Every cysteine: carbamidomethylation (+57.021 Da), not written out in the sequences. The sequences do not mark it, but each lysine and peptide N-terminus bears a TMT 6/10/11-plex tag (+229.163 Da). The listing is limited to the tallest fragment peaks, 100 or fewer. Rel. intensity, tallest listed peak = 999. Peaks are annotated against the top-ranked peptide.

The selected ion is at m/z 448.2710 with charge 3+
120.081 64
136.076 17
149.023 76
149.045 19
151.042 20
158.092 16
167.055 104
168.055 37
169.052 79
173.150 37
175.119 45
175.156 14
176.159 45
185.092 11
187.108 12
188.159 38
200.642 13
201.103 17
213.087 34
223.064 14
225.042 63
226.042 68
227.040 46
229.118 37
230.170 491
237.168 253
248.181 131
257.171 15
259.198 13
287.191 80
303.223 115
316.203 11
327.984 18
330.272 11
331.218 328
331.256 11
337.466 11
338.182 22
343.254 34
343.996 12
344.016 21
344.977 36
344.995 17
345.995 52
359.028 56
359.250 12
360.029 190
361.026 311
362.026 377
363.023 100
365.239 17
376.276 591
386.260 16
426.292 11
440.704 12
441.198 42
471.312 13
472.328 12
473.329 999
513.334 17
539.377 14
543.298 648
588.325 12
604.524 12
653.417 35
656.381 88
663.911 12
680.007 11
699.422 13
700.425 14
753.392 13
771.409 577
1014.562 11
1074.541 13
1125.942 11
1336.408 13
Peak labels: internal-PD-CO 185.092 | internal-PD 213.087 | internal-DI 229.118 | intact tag 230.170 | y2++ 237.168 | a1 303.223 | b1 331.218 | y1-NH3 359.250 | y1 376.276 | internal-PDID 441.198 | y2 473.329 | b3 543.298 | b4 656.381 | b5-H2O 753.392 | b5 771.409
Peptide call: TPDIDVPK, near certain
Mods: only the fixed ones
Calculated monoisotopic mass: 1341.7910 Da
Share of listed intensity explained: 62%
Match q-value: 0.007
Source protein: WD repeat-containing protein 44 (WDR44, Q5JSH3)
Organism: Homo sapiens
Order taken from the database: P2-D3

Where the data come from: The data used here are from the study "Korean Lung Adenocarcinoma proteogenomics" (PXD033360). Sample source (organism): Homo sapiens. Recorded for this sample: material: lung tissue; clinical group: never-smoker lung adenocarcinoma without EGFR or ALK alteration; extract: tryptic peptides, high-pH reversed-phase fraction, global proteome; fraction: 10. Digestion protease: trypsin. The mass spectrometer used was Q Exactive, with HCD as the fragmentation method.